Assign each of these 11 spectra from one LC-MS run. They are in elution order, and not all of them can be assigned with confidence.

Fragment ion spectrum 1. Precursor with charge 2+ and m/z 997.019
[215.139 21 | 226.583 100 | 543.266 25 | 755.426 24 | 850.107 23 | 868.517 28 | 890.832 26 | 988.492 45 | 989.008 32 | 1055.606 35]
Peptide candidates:
- ITGVSNSGGSQHLATLTGHR (60%)
Measured neutral mass: 1992.023 Da
Peak annotations: 215.139 -> b_2, 755.426 -> y_7, 868.517 -> y_8, 988.492 -> parent-NH3++

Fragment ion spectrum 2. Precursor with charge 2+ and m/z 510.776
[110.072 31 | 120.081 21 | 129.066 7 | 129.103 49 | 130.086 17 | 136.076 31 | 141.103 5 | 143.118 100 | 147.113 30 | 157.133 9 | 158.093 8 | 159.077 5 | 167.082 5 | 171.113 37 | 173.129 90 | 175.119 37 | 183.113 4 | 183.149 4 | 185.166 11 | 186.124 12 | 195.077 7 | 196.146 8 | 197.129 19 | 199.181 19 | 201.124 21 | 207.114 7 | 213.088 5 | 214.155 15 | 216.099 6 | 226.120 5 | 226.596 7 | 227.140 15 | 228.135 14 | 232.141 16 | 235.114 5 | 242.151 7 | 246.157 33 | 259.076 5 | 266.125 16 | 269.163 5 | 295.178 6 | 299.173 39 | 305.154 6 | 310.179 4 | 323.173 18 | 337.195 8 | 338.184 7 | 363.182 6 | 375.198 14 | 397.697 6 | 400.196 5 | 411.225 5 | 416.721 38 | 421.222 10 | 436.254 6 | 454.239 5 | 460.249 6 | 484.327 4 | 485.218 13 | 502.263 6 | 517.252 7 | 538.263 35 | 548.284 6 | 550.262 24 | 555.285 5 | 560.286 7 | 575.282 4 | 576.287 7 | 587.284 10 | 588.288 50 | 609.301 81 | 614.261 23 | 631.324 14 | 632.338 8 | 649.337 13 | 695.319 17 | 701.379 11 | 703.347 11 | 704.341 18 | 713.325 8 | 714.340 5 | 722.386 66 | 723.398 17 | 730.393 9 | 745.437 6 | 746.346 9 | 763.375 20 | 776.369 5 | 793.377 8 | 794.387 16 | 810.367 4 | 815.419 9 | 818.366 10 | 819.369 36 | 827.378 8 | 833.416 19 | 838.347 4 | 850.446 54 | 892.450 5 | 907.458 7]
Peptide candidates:
- AVQIAYEAR (99%)
Elemental formula: C45H73N13O14
Measured neutral mass: 1019.537 Da
Peak annotations: 136.076 -> immonium Y, 143.118 -> a_2, 158.093 -> y_1-NH3, 171.113 -> b_2, 175.119 -> y_1, 246.157 -> y_2, 299.173 -> b_3, 305.154 -> y_5++, 375.198 -> y_3, 416.721 -> y_7-H2O++, 502.263 -> parent-NH3++, 538.263 -> y_4, 609.301 -> y_5, 722.386 -> y_6, 833.416 -> y_7-NH3, 850.446 -> y_7
Probably mixed in: AGHPPGAINVEM[Oxidation]YR, 3+, precursor 509.92. Ions: 129.066 -> b_2, 266.125 -> b_3, 338.184 -> y_2, 485.218 -> y_3, 517.252 -> b_6, 588.288 -> b_7, 614.261 -> y_4, 701.379 -> b_8, 815.419 -> b_9, 827.378 -> y_6

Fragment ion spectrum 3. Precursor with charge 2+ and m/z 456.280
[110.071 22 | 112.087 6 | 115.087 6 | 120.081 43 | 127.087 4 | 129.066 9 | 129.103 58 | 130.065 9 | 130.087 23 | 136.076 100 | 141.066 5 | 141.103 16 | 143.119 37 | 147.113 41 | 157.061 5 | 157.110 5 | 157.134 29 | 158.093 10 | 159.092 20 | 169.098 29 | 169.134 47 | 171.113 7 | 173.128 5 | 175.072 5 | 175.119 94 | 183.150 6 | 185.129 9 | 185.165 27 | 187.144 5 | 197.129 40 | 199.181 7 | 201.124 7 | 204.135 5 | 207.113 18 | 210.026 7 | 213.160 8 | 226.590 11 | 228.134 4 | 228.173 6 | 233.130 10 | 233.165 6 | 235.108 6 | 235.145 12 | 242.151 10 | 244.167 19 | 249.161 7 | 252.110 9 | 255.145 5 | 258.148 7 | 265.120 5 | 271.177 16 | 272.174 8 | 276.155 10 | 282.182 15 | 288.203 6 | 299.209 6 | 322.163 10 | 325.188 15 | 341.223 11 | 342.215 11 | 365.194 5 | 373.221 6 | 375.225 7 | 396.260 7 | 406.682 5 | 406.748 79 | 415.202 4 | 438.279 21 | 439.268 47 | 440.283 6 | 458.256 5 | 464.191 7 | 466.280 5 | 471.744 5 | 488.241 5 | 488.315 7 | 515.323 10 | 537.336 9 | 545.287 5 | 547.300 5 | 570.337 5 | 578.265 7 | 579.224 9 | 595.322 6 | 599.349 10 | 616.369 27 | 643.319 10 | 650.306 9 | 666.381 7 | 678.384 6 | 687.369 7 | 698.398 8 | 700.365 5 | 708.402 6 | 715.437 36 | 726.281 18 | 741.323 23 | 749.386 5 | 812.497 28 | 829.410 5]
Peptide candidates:
- VPVQLVEK (99%)
Elemental formula: C42H74N10O12
Measured neutral mass: 910.545 Da
Peak annotations: 129.103 -> y_1-H2O, 130.087 -> y_1-NH3, 147.113 -> y_1, 169.134 -> a_2, 197.129 -> b_2, 258.148 -> y_2-H2O, 276.155 -> y_2, 325.188 -> int(PVQ), 375.225 -> y_3, 406.748 -> y_7++, 488.315 -> y_4, 537.336 -> b_5, 616.369 -> y_5, 666.381 -> int(PVQLVE), 715.437 -> y_6, 812.497 -> y_7

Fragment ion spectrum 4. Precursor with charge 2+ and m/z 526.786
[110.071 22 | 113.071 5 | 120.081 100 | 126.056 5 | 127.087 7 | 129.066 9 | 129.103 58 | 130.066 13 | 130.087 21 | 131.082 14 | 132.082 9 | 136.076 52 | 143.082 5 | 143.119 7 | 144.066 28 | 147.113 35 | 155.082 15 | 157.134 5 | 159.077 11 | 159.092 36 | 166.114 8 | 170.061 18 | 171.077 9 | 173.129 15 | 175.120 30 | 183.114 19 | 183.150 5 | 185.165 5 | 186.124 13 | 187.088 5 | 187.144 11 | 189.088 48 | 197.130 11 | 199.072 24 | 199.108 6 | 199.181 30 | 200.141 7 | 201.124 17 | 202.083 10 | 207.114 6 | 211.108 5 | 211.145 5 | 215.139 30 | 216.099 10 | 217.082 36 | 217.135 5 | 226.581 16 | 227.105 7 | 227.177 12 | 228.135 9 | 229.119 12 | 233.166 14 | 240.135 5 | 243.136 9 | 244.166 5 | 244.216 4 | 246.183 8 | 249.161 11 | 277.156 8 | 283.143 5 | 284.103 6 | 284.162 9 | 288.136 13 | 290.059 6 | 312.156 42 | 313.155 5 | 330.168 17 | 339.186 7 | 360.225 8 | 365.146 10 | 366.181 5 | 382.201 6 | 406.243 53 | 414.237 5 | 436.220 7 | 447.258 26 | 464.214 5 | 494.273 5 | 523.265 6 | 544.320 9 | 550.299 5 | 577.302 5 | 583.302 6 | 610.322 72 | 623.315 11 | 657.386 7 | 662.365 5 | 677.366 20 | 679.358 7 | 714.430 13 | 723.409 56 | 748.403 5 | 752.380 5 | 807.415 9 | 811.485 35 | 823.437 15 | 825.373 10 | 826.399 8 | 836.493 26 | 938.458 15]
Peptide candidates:
- DTLLYSNVK (99%)
Elemental formula: C47H77N11O16
Measured neutral mass: 1051.557 Da
Peak annotations: 129.103 -> y_1-H2O, 130.087 -> y_1-NH3, 136.076 -> immonium Y, 147.113 -> y_1, 189.088 -> a_2, 199.072 -> b_2-H2O, 217.082 -> b_2, 246.183 -> y_2, 312.156 -> b_3-H2O, 330.168 -> b_3, 360.225 -> y_3, 365.146 -> int(YSN), 447.258 -> y_4, 464.214 -> int(YSNV), 610.322 -> y_5, 723.409 -> y_6, 836.493 -> y_7

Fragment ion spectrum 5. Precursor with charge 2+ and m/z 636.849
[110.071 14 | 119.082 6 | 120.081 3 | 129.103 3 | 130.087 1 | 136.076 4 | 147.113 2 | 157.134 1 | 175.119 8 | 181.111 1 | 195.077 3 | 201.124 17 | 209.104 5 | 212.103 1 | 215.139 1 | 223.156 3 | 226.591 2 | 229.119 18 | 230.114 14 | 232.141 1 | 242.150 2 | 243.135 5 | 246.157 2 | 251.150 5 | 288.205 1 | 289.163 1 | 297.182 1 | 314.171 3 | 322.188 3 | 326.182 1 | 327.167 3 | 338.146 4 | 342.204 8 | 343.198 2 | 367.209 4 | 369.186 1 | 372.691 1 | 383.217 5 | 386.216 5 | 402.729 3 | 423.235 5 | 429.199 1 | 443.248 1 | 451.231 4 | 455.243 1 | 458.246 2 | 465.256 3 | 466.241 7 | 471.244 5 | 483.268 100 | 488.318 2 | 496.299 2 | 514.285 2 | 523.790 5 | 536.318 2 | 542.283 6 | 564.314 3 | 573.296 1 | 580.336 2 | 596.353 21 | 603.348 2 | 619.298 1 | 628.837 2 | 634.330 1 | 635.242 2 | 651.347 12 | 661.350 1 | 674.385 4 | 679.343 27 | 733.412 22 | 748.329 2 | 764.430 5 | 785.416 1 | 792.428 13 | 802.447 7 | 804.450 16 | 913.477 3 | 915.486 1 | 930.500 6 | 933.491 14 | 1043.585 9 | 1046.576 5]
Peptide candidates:
- TQLQQADSLLR (90%)
Elemental formula: C53H93N17O19
Measured neutral mass: 1271.683 Da
Peak annotations: 175.119 -> y_1, 212.103 -> b_2-H2O, 230.114 -> b_2, 288.205 -> y_2, 343.198 -> b_3, 488.318 -> y_4, 603.348 -> y_5, 674.385 -> y_6, 785.416 -> y_7-NH3, 802.447 -> y_7, 913.477 -> y_8-NH3, 930.500 -> y_8, 1043.585 -> y_9
Probably mixed in: DLLEAHIPPGGR, 2+, precursor 637.85. Ions: 229.119 -> b_2, 232.141 -> y_2, 289.163 -> y_3, 342.204 -> b_3, 386.216 -> y_4, 471.244 -> b_4, 483.268 -> y_5, 542.283 -> b_5, 596.353 -> y_6, 679.343 -> b_6, 733.412 -> y_7, 792.428 -> b_7, 804.450 -> y_8, 933.491 -> y_9, 1046.576 -> y_10

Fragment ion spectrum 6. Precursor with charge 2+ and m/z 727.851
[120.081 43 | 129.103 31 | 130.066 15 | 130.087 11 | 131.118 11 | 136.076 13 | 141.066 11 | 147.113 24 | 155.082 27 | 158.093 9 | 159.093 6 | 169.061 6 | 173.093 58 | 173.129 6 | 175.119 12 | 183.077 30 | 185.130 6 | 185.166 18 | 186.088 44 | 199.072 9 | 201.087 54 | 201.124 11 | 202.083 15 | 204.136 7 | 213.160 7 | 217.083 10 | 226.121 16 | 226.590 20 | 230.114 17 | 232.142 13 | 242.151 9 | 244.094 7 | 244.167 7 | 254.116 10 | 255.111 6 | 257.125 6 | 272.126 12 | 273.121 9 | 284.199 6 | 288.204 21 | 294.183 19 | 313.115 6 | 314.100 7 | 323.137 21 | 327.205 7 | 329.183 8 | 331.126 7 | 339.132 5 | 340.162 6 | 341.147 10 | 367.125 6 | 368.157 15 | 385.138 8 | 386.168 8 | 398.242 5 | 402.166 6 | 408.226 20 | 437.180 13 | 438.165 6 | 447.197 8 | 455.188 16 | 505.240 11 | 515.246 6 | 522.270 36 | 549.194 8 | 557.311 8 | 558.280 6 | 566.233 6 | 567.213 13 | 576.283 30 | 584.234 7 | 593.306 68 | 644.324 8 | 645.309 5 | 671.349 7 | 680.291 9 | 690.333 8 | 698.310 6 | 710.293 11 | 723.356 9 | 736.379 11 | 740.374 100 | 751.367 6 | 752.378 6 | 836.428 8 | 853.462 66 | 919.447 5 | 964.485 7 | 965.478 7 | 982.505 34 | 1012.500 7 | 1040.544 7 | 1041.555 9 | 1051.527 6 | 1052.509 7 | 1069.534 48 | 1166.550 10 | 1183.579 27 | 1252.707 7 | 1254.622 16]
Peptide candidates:
- EAANSELFANNFK (99%)
Elemental formula: C64H95N17O22
Measured neutral mass: 1453.687 Da
Peak annotations: 120.081 -> immonium F, 129.103 -> y_1-H2O, 130.087 -> y_1-NH3, 147.113 -> y_1, 158.093 -> int(AN-CO), 173.093 -> a_2, 183.077 -> b_2-H2O, 186.088 -> int(AN), 199.072 -> int(SE-H2O), 201.087 -> b_2, 202.083 -> int(NS), 217.083 -> int(SE), 254.116 -> b_3-H2O, 255.111 -> int(ANS-H2O), 257.125 -> int(AAN), 272.126 -> b_3, 273.121 -> int(ANS), 294.183 -> y_2, 313.115 -> int(NSE-H2O), 331.126 -> int(NSE), 368.157 -> b_4-H2O, 386.168 -> b_4, 402.166 -> int(ANSE), 408.226 -> y_3, 447.197 -> int(FANN), 455.188 -> b_5-H2O, 505.240 -> y_4-NH3, 522.270 -> y_4, 576.283 -> y_5-NH3, 584.234 -> b_6-H2O, 593.306 -> y_5, 698.310 -> b_7-NH3, 723.356 -> y_6-NH3, 740.374 -> y_6, 836.428 -> y_7-NH3, 853.462 -> y_7, 964.485 -> y_8-H2O, 965.478 -> y_8-NH3, 982.505 -> y_8, 1051.527 -> y_9-H2O, 1052.509 -> y_9-NH3, 1069.534 -> y_9, 1166.550 -> y_10-NH3, 1183.579 -> y_10, 1254.622 -> y_11

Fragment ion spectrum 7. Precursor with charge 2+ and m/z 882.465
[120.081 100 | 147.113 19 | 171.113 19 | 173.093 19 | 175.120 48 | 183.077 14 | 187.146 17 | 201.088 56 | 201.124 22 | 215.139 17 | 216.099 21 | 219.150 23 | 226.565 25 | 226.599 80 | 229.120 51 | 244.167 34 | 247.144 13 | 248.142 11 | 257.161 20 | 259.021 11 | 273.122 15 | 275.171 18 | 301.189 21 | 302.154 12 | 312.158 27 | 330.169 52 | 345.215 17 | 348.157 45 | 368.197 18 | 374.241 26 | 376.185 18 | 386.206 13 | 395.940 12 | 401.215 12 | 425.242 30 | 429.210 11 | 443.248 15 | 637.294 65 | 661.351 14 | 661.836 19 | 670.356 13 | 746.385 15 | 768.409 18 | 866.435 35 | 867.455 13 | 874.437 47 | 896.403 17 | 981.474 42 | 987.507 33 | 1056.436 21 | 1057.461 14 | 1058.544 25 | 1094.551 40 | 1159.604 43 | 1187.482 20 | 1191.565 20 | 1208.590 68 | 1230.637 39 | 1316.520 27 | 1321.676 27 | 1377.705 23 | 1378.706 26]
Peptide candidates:
- VETLLNLDTKPYSDR (99%)
Elemental formula: C77H126N20O27
Measured neutral mass: 1762.915 Da
Peak annotations: 175.120 -> y_1, 201.124 -> a_2, 229.120 -> b_2, 273.122 -> y_2-NH3, 312.158 -> b_3-H2O, 330.169 -> b_3, 348.157 -> int(PYS), 425.242 -> b_4-H2O, 443.248 -> b_4, 637.294 -> y_5, 661.351 -> y_11++, 768.409 -> y_13++, 866.435 -> y_7, 981.474 -> y_8, 1094.551 -> y_9, 1191.565 -> y_10-NH3, 1208.590 -> y_10, 1321.676 -> y_11
Probably mixed in: LGSQFATAIQNASETPK, 2+, precursor 881.96. Ions: 147.113 -> y_1, 171.113 -> b_2, 244.167 -> y_2, 345.215 -> y_3, 386.206 -> b_4, 987.507 -> y_9, 1058.544 -> y_10, 1159.604 -> y_11, 1230.637 -> y_12, 1377.705 -> y_13

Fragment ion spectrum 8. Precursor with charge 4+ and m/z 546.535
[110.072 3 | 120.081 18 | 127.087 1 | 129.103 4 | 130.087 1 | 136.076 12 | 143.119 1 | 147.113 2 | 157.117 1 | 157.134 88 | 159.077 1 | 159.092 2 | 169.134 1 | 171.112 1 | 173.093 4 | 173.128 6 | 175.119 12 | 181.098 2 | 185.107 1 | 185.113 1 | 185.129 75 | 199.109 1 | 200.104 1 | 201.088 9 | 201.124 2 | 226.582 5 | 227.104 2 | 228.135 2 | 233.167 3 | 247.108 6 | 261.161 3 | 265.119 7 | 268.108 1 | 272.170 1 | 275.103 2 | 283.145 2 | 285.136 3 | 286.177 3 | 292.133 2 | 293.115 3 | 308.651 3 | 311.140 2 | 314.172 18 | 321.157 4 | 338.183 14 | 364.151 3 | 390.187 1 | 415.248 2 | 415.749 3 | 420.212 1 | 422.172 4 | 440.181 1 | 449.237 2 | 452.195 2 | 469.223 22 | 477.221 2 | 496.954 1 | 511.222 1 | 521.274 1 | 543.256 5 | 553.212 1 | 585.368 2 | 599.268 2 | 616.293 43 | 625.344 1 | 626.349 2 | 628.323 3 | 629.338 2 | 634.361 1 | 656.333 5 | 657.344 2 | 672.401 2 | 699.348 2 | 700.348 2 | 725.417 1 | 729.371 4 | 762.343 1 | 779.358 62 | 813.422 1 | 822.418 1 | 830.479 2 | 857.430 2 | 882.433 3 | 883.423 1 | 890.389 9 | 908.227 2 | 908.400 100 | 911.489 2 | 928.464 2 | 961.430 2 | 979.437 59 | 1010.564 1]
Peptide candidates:
- RQEELPELFLAQTGTGTHR (90%)
Elemental formula: C94H151N29O31
Measured neutral mass: 2182.111 Da
Peak annotations: 110.072 -> immonium H, 120.081 -> immonium F, 175.119 -> y_1, 420.212 -> y_8-H2O++, 521.274 -> y_10++, 543.256 -> b_4, 628.323 -> y_6, 656.333 -> b_5, 729.371 -> y_7, 857.430 -> y_8, 882.433 -> b_7, 928.464 -> y_9

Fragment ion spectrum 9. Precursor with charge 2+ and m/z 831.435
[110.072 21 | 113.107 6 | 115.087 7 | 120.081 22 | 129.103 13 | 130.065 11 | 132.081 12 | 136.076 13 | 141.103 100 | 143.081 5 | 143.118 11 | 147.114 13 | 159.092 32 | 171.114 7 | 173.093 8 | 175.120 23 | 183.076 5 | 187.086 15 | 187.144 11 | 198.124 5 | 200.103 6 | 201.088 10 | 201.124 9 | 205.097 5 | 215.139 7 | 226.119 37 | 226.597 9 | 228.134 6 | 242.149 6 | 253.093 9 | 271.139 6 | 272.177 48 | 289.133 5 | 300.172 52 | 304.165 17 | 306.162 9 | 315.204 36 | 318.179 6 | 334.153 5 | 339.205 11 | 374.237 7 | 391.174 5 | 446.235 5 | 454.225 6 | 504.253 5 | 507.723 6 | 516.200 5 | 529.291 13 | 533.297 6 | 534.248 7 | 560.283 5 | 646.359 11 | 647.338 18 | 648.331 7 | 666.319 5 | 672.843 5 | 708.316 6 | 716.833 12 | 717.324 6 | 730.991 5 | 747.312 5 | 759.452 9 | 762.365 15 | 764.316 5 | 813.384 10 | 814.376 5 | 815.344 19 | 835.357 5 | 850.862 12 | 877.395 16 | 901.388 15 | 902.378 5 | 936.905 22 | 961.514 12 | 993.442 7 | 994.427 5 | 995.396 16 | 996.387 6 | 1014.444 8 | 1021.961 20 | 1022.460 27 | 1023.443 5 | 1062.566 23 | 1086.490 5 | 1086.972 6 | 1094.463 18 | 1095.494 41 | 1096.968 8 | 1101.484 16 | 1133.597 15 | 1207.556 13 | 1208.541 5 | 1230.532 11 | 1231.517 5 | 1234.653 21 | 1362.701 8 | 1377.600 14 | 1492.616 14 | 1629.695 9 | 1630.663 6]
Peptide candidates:
- EAVQTATMALSLAEAR (90%)
Elemental formula: C69H120N20O25S
Measured neutral mass: 1660.855 Da
Peak annotations: 173.093 -> a_2, 175.120 -> y_1, 183.076 -> b_2-H2O, 201.088 -> b_2, 446.235 -> y_4, 646.359 -> y_6, 672.843 -> y_13-H2O++, 814.376 -> b_8-H2O, 961.514 -> y_9, 1062.566 -> y_10, 1133.597 -> y_11, 1234.653 -> y_12, 1362.701 -> y_13

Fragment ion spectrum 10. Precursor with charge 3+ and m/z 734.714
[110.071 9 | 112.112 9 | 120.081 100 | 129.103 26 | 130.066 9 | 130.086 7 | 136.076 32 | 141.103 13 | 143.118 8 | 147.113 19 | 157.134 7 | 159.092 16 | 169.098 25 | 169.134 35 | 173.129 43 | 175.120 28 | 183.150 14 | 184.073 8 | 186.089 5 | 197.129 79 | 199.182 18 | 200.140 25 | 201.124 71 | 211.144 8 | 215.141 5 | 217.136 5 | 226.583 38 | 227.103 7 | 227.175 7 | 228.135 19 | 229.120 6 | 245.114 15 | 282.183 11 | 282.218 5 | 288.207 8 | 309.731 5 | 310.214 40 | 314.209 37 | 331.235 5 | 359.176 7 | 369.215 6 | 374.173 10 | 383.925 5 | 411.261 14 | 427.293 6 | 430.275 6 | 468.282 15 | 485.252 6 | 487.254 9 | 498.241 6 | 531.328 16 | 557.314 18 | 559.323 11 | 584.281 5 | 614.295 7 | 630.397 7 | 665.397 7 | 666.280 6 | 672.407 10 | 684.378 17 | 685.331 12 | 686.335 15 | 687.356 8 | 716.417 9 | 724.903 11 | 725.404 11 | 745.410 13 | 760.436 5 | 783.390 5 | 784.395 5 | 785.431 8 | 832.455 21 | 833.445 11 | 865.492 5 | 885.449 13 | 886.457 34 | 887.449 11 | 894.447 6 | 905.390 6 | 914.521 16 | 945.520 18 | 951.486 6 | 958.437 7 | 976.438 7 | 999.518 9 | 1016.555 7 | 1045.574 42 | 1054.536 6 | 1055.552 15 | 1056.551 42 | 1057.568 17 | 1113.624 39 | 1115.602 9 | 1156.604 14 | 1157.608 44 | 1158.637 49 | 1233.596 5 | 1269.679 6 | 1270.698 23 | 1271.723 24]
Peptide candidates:
- NLMGVMEGGSIPALSGLEDALK (90%)
Elemental formula: C94H160N24O32S2
Measured neutral mass: 2201.120 Da
Peak annotations: 129.103 -> y_1-H2O, 130.086 -> y_1-NH3, 147.113 -> y_1, 200.140 -> a_2, 228.135 -> b_2, 314.209 -> y_3-NH3, 331.235 -> y_3, 359.176 -> b_3, 498.241 -> b_5-NH3, 557.314 -> y_11++, 745.410 -> y_7, 832.455 -> y_8, 885.449 -> y_18-NH3++, 945.520 -> y_9, 976.438 -> b_10, 1016.555 -> y_10, 1113.624 -> y_11

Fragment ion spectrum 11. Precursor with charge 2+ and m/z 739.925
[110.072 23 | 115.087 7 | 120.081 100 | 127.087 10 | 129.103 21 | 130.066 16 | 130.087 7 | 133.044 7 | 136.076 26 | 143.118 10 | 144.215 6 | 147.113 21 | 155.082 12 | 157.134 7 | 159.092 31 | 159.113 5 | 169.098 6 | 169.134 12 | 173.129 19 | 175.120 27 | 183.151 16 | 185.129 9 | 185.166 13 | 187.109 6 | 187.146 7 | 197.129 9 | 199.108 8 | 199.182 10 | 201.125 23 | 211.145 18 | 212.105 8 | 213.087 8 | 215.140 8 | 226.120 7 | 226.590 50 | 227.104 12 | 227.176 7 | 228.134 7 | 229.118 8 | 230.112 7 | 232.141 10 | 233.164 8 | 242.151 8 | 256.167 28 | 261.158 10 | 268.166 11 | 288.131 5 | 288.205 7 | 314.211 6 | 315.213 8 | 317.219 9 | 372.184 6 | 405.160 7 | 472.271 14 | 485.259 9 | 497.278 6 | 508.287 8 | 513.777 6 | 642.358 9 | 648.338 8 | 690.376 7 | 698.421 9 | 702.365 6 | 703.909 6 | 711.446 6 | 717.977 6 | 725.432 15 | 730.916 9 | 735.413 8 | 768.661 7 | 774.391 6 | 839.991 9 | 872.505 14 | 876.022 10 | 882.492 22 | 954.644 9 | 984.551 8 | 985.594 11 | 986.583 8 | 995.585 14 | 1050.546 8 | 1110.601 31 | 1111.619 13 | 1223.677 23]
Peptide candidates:
- AAIIDLFNLYLGR (99%)
Elemental formula: C70H111N17O18
Measured neutral mass: 1477.835 Da
Peak annotations: 115.087 -> a_2, 120.081 -> immonium F, 136.076 -> immonium Y, 175.120 -> y_1, 232.141 -> y_2, 256.167 -> b_3, 508.287 -> y_4, 730.916 -> parent-H2O++, 735.413 -> y_6, 882.492 -> y_7, 995.585 -> y_8, 1110.601 -> y_9, 1223.677 -> y_10

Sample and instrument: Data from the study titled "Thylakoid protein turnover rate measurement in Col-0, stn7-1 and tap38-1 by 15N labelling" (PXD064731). The sample analysed here came from Arabidopsis thaliana. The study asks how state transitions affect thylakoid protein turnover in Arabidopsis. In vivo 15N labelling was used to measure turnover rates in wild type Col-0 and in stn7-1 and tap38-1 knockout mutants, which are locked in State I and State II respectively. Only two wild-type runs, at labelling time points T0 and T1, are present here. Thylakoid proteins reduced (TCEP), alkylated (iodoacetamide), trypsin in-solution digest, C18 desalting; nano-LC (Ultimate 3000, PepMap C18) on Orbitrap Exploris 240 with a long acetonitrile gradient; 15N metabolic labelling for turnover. Experimental condition: strain: Col-0; genotype: wild type; treatment: 15N metabolic labelling. Enzyme: trypsin. Mass spectrometer Orbitrap Exploris 240, fragmentation HCD.